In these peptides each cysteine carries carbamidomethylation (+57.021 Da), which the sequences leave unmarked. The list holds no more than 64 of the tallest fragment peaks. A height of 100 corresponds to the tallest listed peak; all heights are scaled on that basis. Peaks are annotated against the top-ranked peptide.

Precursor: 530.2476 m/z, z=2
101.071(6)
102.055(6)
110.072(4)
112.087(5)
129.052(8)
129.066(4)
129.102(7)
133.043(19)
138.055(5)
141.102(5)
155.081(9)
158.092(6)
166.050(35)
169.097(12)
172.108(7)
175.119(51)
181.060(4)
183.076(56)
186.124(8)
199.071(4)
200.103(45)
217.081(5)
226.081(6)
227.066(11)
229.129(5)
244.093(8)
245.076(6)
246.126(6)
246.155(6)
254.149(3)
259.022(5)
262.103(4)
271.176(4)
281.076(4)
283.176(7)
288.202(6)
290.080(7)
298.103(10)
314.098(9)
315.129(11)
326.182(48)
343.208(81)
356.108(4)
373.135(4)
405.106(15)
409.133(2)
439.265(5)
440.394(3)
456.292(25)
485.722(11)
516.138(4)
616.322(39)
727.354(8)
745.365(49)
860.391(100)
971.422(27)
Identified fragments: 101.071 -> imm(Q) | 102.055 -> imm(E) | 112.087 -> imm(R-NH3) | 133.043 -> imm(C(cam)) | 141.102 -> PA-CO internal | 158.092 -> y(1)-NH3+ | 169.097 -> PA internal | 172.108 -> a(2)+ | 175.119 -> y(1)+ | 183.076 -> b(2)-NH3+ | 200.103 -> b(2)+ | 217.081 -> DE-CO internal | 227.066 -> DE-H2O internal | 229.129 -> y(2)-NH3+ | 244.093 -> QD internal | 245.076 -> DE internal | 246.155 -> y(2)+ | 290.080 -> EC internal | 298.103 -> b(3)-NH3+ | 315.129 -> b(3)+ | 326.182 -> y(3)-NH3+ | 343.208 -> y(3)+ | 373.135 -> QDE internal | 405.106 -> DEC internal | 439.265 -> y(4)-NH3+ | 456.292 -> y(4)+ | 485.722 -> y(8)-H2O++ | 616.322 -> y(5)+ | 727.354 -> y(6)-H2O+ | 745.365 -> y(6)+ | 860.391 -> y(7)+ | 971.422 -> y(8)-NH3+
Best match: AQDECLPAR
Certainty: 99%
Precursor mass error: -0.8 ppm
Cleavages seen: 7 of 8
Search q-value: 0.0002
Residues the ladder does not order: A1-Q2

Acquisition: The sample was sourced from Rattus norvegicus. Experimental condition: method: nanoLC-MS/MS, data-dependent acquisition, label-free. Cleaved with trypsin.